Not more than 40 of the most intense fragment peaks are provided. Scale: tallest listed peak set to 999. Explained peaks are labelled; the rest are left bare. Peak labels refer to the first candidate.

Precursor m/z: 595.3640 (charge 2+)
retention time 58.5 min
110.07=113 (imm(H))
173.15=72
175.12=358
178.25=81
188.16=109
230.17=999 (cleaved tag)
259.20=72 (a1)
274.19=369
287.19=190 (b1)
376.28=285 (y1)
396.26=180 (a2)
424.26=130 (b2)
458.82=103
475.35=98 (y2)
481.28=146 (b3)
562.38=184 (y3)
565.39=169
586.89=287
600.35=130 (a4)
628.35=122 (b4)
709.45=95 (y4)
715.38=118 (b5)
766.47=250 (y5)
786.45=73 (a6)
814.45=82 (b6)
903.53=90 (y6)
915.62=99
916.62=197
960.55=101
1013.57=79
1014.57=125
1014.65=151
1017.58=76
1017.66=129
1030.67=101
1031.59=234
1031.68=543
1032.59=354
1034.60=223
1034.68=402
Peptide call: (tmt)-GHGFSVK(tmt)
Probability: 99%
Modifications: a TMT 6/10/11-plex tag on the N-terminus and a TMT 6/10/11-plex tag on K7; Share of listed intensity explained: 43%; Bond coverage: 6 of 6; Source protein: Uncharacterized protein (Dhaf_3347, B8G2L5); Protein positions: 49-55; Order taken from the database: none

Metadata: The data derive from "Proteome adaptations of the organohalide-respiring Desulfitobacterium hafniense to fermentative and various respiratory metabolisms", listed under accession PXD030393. Source organism: Desulfitobacterium hafniense DCB-2. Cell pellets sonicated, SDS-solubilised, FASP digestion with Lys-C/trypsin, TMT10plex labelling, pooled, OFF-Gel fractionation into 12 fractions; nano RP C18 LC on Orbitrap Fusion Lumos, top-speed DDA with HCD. Sample details: strain: DCB-2; material: cells; extract: OFF-Gel peptide fraction; fraction: 12. Peptides were generated by digestion with trypsin. Note that the data were acquired on Orbitrap Fusion Lumos with HCD fragmentation.